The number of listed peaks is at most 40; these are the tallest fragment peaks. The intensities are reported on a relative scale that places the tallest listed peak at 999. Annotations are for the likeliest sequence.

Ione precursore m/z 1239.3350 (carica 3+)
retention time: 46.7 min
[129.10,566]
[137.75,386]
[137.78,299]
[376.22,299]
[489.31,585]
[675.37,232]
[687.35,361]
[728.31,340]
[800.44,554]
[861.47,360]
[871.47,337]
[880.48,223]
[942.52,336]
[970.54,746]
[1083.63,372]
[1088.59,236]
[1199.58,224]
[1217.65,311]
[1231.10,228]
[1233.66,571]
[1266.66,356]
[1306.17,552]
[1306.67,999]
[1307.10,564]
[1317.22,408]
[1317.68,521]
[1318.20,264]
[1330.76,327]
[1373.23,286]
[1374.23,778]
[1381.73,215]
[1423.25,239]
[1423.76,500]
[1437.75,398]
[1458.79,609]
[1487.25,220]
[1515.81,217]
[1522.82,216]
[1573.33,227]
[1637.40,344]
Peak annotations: y1-H2O = 129.10 | y4 = 376.22 | y5 = 489.31 | y7 = 675.37 | b6 = 687.35 | b7 = 800.44 | y9 = 861.47 | b8 = 871.47 | y17(2+) = 880.48 | b9 = 970.54 | b10 = 1083.63 | y11 = 1088.59 | y12 = 1217.65 | y27(2+) = 1373.23 | y14 = 1458.79
Sequences that fit:
#1 KAMLQDIAVLTGGQVVSEDMGIKLENISVADLGTAK via the M+1 peak, probability 65%
#2 KAMLQDIAVLTGGQ[+0.9840]VVSEDMGIKLENISVADLGTAK, probability 20%
#3 something else, probability 15%
The extra dalton could be deamidation or an isotope peak.
Precursor neutral mass: 3714.983 Da (M+1 peak)

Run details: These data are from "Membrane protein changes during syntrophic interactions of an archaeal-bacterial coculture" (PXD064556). Species in the dataset: Nitratidesulfovibrio vulgaris str. Hildenborough and Methanococcus maripaludis S2. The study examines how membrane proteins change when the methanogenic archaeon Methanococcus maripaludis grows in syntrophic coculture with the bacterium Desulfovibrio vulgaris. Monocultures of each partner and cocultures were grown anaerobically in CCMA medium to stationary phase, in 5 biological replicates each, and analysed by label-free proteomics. Sample details: material: whole cells; medium: CCMA medium, anaerobic, 37 °C; time: stationary phase. The protease here was trypsin. Data were collected with HCD fragmentation on Orbitrap Exploris 480.